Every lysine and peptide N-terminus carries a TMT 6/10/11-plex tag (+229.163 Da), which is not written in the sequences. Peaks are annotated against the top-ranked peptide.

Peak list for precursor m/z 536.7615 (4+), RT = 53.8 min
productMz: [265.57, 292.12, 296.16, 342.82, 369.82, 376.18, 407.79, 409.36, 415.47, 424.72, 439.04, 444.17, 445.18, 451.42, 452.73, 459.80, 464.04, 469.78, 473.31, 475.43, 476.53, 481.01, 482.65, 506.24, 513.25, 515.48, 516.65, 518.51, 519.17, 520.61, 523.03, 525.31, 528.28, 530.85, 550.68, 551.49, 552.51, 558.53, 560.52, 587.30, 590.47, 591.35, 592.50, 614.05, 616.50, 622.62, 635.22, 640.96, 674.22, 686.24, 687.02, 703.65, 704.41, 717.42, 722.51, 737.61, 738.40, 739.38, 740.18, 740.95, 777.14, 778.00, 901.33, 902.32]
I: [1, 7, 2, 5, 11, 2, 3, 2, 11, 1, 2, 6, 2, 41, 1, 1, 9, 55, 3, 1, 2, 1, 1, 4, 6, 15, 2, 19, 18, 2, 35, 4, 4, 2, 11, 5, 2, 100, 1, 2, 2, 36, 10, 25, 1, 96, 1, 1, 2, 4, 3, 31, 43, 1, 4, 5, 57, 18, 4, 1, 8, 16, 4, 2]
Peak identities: 407.79 is y6++ | 523.03 is y8++ +DD | 558.53 is y9++ +A | 622.62 is y10++ +Q | 415.47 is y10+++ | 703.65 is y11++ +Y | 469.78 is y11+++ | 444.17 is b2 +DV | 591.35 is b3 +F | 738.40 is b4 +F | 369.82 is b4++ | 901.33 is b5 +Y | 451.42 is b5++ | 515.48 is b6++ +Q | 550.68 is b7++ +A | 445.18 is b2 M+1 | 592.50 is b3 M+1 | 739.38 is b4 M+1 | 902.32 is b5 M+1
Sequences that fit:
  DVFFYQADDEHYIPR (0.99)
Error: -2.1 ppm; Intensity explained: 70%; Backbone bonds with an ion: 7 of 14; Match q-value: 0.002; Observed mass: 2143.017 Da; Order taken from the database: D1-V2, E10-R15

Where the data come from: This one is from Homo sapiens. Conditions of this sample: material: nuclear lysate; extract: streptavidin enrichment of biotin-tagged chromatin proteins. The sample was digested using trypsin. Instrument and fragmentation method: LTQ Orbitrap, CID. Fragments were measured at unit resolution, so match them within 0.5 m/z.